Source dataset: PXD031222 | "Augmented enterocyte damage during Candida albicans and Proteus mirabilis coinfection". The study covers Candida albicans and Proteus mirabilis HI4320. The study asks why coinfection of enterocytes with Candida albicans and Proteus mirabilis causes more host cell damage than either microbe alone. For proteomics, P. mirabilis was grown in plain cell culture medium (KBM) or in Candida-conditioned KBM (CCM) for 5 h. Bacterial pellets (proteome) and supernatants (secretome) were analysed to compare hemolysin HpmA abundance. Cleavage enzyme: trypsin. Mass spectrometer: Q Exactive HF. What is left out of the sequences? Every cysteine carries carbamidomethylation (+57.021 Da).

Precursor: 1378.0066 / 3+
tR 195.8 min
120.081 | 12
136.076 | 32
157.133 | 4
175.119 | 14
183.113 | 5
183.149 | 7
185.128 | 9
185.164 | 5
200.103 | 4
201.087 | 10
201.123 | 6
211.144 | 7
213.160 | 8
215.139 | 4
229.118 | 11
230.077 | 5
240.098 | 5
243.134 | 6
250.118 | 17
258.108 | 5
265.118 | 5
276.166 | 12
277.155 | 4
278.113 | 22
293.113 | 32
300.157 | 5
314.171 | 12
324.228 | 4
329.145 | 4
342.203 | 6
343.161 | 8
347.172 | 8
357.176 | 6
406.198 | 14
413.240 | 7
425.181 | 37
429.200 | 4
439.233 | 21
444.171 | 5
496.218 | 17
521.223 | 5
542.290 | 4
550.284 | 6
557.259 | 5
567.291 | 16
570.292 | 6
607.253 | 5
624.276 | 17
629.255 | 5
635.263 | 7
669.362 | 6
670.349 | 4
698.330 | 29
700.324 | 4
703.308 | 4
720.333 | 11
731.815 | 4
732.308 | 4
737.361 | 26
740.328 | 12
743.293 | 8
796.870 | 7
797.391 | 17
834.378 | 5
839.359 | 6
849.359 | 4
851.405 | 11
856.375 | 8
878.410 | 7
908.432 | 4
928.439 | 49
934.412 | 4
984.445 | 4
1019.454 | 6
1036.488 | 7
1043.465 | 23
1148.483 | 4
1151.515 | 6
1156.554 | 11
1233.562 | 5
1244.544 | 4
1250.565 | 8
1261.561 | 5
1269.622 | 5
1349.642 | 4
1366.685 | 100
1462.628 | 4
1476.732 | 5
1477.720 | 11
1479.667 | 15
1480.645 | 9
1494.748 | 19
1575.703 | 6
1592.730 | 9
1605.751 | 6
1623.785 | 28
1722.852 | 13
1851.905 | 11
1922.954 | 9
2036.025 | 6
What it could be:
  NYFAQLNGQDVNDLYELVLAEVEQPLLDMVMQYTR, secure, 99%
Formula: C184H283N45O59S2 | Monoisotopic mass: 4130.9969 Da | Intensity explained: 88% | Protein match: DNA-binding protein Fis (fis, B4EX21) | Position in protein: 37-71 | Taxon: Proteus mirabilis | Measured neutral mass: 4130.998 Da
Peak assignments:
* 1366.685 = y11
* 928.439 = y7
* 425.181 = b3
* 136.076 = immonium Y
* 293.113 = internal YE
* 698.330 = y5
* 1623.785 = y13
* 737.361 = b6
* 1043.465 = y8
* 278.113 = b2
* 439.233 = y3
* 1494.748 = y12
* 797.391 = y6
* 496.218 = b4
* 250.118 = a2
* 624.276 = b5
* 567.291 = y4
* 1479.667 = b13
* 406.198 = internal LYE
* 175.119 = y1
* 1722.852 = y14
* 314.171 = internal LAE
* 276.166 = y2
* 120.081 = immonium F
* 720.333 = b6-NH3
* 1477.720 = y12-NH3
* 851.405 = b7
* 1851.905 = y15
* 1156.554 = y9
* 229.118 = internal DL
* 201.087 = internal AE
* 185.128 = internal LA
* 1922.954 = y16
* 1592.730 = b14
* 213.160 = internal LV
* 343.161 = internal QDV
* 1250.565 = b11
* 347.172 = internal FAQ
* 211.144 = internal PL
* 183.149 = internal PL-CO
* 413.240 = internal VLAE
* 1036.488 = b9
* 243.134 = internal EL
* 1605.751 = y13-H2O
* 1151.515 = b10
* 342.203 = internal ELV
* 570.292 = internal PLLDM
* 201.123 = internal DL-CO
* 2036.025 = y17
* 1575.703 = b14-NH3
* 1019.454 = b9-NH3
* 357.176 = internal VEQ
* 669.362 = internal PLLDMV
* 300.157 = internal AEV
* 834.378 = b7-NH3
* 240.098 = internal EQ-H2O
* 1269.622 = y10
* 1476.732 = y12-H2O
* 185.164 = internal LV-CO
* 258.108 = internal EQ
* 444.171 = internal DVND
* 1233.562 = b11-NH3
* 521.223 = internal DLYE
* 607.253 = b5-NH3
* 265.118 = internal YT
* 230.077 = internal ND
* 324.228 = internal PLL
* 908.432 = b8
* 1349.642 = y11-NH3
* 215.139 = internal EL-CO
* 157.133 = internal LA-CO
* 329.145 = internal DVN
* 1462.628 = b13-NH3
* 277.155 = internal LY
* 200.103 = internal AQ
* 429.200 = internal AEVE